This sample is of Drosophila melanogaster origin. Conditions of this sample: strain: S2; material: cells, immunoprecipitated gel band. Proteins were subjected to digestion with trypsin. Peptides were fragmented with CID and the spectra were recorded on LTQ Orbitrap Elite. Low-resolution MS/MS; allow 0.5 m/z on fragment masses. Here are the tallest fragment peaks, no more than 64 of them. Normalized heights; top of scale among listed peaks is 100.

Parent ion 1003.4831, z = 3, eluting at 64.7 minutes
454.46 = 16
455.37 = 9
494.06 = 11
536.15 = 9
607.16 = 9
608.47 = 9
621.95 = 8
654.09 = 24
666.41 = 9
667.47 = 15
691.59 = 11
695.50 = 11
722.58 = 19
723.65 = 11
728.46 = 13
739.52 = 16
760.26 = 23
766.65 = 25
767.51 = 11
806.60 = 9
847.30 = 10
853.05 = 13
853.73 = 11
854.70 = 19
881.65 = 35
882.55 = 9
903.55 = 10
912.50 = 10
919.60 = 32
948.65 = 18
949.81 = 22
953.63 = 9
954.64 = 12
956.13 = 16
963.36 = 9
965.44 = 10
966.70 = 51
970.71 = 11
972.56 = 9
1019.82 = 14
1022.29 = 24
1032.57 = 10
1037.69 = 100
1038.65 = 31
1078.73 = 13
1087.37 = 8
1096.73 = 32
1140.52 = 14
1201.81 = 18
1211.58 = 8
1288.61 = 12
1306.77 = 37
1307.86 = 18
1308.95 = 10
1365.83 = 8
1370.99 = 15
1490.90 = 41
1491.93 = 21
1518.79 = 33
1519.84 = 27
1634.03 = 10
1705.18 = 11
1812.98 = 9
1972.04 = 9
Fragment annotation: b11 1037.69; b10 966.70; b15 1490.90; y11 1306.77; y15 2+ 881.65; y13 1518.79; y9 1096.73; b11 13C 1038.65; y13 13C 1519.84; b8 766.65; y18 2+ 1022.29; y11 2+ 654.09; y13 2+ 760.26; b15 13C 1491.93; y6 722.58; b23 2+ 1201.81; y11 13C 1307.86; a7 667.47; y26-H2O 2+ 1370.99; y19 2+ 1078.73; y6 13C 723.65; b7 695.50; b8 13C 767.51; y14 1634.03; y8-H2O 965.44; y7 882.55; y17 1972.04
Best hit: LHSAQSAASLAPIQDPDPLLTC(+57.02)DLM(+15.99)DGR
Confidence in the match: almost certain, 99%
Elemental formula: C126H206N36O45S2; Theoretical neutral mass: 3007.4379 Da; Precursor mass error: -3.5 ppm; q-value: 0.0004; Source protein: histone acetyltransferase (nej, M9MS40)